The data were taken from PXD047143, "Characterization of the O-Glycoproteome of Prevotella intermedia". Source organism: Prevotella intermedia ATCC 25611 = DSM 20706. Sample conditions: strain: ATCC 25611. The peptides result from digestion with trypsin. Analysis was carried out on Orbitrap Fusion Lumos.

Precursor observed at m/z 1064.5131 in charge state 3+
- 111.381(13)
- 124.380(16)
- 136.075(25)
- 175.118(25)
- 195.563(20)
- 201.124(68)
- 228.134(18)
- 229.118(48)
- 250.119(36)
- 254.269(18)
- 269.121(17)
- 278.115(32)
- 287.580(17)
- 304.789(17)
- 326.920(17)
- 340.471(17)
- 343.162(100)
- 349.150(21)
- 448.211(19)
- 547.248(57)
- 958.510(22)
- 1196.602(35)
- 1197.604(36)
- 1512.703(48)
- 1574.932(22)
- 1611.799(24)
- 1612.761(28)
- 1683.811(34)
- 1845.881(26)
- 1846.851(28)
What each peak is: 175.118 -> y1, 547.248 -> y5, 1196.602 -> y11, 1612.761 -> y15, 1683.811 -> y16, 1846.851 -> y17, 229.118 -> b2, 343.162 -> b3, 201.124 -> a2, 228.134 -> int. LN, 250.119 -> int. NY-CO, 278.115 -> int. NY, 349.150 -> int. NYA, 136.075 -> immonium Y, 1197.604 -> y11 isotope
Suggested sequence: DLNYANGTGLINVYAVSDDHTLLANGAEDR 0.90
PTMs: none | Molecular formula: C136H211N39O50 | Intensity explained: 65% | Source protein: Por secretion system protein (CLI71_08115, A0A2A6EF27) | Location: 920-949 | Taxon: Prevotella intermedia | Measured neutral mass: 3190.517 Da | Residues the ladder does not order: D1-L2, Y4-V13, V16-D19, H20-N25, G26-D29